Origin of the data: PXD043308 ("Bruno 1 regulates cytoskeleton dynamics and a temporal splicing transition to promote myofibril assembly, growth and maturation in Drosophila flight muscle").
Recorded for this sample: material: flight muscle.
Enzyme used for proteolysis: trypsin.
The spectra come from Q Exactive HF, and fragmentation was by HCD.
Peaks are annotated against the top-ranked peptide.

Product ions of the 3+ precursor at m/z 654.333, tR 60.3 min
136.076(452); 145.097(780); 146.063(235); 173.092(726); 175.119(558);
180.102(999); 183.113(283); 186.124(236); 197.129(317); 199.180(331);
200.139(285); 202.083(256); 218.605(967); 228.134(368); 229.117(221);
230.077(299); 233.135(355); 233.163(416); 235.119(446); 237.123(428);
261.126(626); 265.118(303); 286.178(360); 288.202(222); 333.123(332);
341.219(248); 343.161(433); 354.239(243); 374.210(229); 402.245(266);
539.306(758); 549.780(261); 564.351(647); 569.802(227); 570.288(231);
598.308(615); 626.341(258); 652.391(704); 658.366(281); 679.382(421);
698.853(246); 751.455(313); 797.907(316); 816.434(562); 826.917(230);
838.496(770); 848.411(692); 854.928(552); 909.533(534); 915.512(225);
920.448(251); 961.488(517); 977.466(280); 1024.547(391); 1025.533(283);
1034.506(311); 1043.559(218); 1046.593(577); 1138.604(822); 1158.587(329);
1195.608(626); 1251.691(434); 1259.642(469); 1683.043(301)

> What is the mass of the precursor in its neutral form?
It is 1959.977 Da, since (m/z − 1.00728) × 3 gives that value.

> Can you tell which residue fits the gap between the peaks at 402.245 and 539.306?
The gap equals 137.061 and corresponds to histidine (H), which has a residue mass of 137.059.

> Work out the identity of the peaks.
175.12 y1, 288.20 y2, 402.25 y3, 539.31 y4, 652.39 y5, 751.46 y6, 838.50 y7, 909.53 y8, 1024.55 y9, 1138.60 y10, 569.80 y10^2, 1251.69 y11, 626.34 y11^2, 333.12 b3, 343.16 internal LND, 136.08 Imm-Y

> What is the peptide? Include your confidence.
#1 MSNLTYLNDASVLHNLR | 99%

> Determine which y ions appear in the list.
y1, y2, y3, y4, y5, y6, y7, y8, y9, y10 and y11.

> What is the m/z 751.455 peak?
Ion y6 is the peak at m/z 751.455: the last 6 residues (VLHNLR), charge 1+.

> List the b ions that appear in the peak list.
b3.

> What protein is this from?
RH59876p (Mhc-RB, B8A423), residues 91 to 107 (shared; other genes: 2).